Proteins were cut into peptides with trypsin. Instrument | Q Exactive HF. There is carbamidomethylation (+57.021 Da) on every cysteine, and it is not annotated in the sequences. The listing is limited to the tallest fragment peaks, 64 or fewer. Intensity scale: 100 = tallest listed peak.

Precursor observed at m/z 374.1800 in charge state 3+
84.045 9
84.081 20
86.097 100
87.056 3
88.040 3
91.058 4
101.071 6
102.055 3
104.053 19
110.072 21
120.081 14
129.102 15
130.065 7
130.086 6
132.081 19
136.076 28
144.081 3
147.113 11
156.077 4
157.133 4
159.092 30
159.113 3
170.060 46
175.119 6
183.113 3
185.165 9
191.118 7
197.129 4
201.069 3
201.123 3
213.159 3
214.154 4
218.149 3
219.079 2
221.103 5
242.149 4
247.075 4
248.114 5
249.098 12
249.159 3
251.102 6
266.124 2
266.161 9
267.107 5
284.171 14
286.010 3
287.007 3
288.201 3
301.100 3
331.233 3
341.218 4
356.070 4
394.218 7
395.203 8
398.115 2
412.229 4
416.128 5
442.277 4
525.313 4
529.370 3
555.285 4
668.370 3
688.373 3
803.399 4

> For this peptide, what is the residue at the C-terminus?
K, lysine.

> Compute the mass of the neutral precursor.
1119.518 Da, where the mass equals 3 times (m/z − 1.00728).

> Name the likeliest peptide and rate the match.
1) WMDYIQHK | firm, 99%

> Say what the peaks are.
86.097 Imm-L/I
159.092 Imm-W
136.076 Imm-Y
110.072 Imm-H
84.081 Imm-K-NH3
104.053 Imm-M
129.102 y1-H2O+
284.171 y2+
147.113 y1+
84.045 Imm-Q-NH3
266.161 y2-H2O+
395.203 y3-NH3+
394.218 y3-H2O+
101.071 Imm-Q
130.086 y1-NH3+
242.149 internal IQ
525.313 y4+
803.399 y6+
247.075 internal MD
214.154 internal IQ-CO
412.229 y3+
88.040 Imm-D
688.373 y5+
219.079 internal MD-CO
266.124 internal QH

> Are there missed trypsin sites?
No.

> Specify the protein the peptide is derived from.
tRNA-binding domain-containing protein (LOC100779769, I1KB73), residues 129 to 136 (shared; other genes: 2).